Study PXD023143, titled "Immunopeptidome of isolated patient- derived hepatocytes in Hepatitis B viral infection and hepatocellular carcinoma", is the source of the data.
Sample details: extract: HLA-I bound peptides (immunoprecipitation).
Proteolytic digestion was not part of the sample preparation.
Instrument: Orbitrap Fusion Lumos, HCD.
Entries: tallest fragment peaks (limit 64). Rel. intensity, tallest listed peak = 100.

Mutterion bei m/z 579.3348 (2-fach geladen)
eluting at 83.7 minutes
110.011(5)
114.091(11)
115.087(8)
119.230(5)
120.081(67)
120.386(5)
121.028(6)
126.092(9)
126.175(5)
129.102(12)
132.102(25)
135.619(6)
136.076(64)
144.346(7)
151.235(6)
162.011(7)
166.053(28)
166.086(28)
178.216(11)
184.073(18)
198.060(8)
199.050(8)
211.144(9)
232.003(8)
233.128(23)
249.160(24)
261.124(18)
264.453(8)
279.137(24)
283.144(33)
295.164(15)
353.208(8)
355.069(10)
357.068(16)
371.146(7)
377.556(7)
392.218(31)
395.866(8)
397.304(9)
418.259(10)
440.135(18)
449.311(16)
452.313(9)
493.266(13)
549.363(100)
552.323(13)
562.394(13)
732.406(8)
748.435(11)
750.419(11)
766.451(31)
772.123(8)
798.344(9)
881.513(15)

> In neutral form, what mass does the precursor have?
With 1.00728 as the proton mass, (m/z − 1.00728) × 2 = 1156.655 Da.

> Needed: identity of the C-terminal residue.
L/I, that is, leucine or isoleucine.

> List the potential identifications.
IYKFLTPYL [99%]

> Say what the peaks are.
114.091 is y1-H2O | 120.081 is F immonium | 132.102 is y1 | 136.076 is Y immonium | 249.160 is a2 | 295.164 is y2 | 392.218 is y3 | 493.266 is y4 | 552.323 is b4 | 748.435 is b6-H2O | 766.451 is b6 | 881.513 is y7

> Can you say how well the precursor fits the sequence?
We calculate m/z 579.3339, so the error is +1.6 ppm.

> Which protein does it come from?
Intraflagellar transport protein 70B (IFT70B, Q8N4P2), residues 350 to 358.

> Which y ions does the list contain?
y1, y2, y3, y4 and y7.